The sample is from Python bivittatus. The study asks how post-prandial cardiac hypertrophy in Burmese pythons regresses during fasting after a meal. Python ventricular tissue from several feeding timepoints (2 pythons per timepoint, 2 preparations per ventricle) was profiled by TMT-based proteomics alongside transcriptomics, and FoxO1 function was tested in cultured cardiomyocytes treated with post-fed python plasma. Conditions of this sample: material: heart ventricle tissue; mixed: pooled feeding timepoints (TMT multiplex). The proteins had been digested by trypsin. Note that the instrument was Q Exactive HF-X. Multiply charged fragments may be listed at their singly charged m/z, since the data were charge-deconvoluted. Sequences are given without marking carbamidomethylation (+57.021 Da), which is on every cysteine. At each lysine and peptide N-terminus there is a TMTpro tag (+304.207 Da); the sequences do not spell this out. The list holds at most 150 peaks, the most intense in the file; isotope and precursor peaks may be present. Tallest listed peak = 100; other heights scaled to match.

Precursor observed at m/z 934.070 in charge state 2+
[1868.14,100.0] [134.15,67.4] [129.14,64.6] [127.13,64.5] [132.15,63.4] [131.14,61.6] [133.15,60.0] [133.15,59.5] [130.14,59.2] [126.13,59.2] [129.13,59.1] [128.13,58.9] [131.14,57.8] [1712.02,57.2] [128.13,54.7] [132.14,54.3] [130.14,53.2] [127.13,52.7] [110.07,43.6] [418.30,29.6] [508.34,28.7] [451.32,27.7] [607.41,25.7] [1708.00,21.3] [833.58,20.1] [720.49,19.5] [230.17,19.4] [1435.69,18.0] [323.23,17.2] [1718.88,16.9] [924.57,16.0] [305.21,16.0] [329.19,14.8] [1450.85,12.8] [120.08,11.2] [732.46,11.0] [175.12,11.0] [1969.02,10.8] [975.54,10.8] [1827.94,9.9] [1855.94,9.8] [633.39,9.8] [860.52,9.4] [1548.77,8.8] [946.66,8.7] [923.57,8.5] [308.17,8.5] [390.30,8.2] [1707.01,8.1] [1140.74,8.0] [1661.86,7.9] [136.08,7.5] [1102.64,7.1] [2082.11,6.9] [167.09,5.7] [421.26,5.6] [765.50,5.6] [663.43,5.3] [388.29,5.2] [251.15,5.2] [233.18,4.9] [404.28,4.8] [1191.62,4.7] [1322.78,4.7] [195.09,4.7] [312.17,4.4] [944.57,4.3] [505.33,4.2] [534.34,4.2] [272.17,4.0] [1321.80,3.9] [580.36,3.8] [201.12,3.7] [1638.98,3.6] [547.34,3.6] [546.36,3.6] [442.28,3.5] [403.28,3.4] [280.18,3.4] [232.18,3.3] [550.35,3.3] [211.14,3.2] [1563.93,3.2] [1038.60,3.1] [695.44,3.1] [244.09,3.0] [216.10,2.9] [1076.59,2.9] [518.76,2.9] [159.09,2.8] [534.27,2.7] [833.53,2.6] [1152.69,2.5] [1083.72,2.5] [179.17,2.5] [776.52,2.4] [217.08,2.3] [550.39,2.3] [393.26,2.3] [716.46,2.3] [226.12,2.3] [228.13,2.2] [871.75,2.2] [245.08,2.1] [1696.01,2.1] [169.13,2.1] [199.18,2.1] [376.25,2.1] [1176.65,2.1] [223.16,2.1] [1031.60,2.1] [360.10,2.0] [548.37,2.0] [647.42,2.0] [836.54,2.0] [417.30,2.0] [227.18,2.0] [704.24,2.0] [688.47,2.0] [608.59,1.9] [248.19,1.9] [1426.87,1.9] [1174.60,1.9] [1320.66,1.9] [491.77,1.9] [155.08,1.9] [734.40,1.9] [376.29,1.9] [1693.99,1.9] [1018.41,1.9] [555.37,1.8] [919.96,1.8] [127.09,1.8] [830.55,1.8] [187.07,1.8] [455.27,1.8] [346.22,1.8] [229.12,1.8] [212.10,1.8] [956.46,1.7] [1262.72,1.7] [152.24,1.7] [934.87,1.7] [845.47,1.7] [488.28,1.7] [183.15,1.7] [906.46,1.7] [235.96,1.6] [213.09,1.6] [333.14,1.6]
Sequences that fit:
  LQLWVDLFPK - good
Formula: C79[13C]14H145N15[15N]4O20 | Calculated monoisotopic mass: 1866.1264 Da | Explained intensity: 56% | Protein match: Dysferlin (DYSF, A0A9F2N8G5) | Position in protein: 1810-1819 | Protein's organism: Python bivittatus
Assigned peaks:
tag reporter: 134.15
tag reporter: 129.14
tag reporter: 127.13
tag reporter: 132.15
tag reporter: 131.14
tag reporter: 133.15
tag reporter: 133.15
tag reporter: 130.14
tag reporter: 126.13
tag reporter: 129.13
tag reporter: 128.13
tag reporter: 131.14
tag reporter: 128.13
tag reporter: 132.14
tag reporter: 130.14
tag reporter: 127.13
b1: 418.30
y1: 451.32
tag ion: 305.21
imm(F): 120.08
a1: 390.30
y8: 1321.80
b2: 546.36
y3: 695.44
imm(W): 159.09
y2: 548.37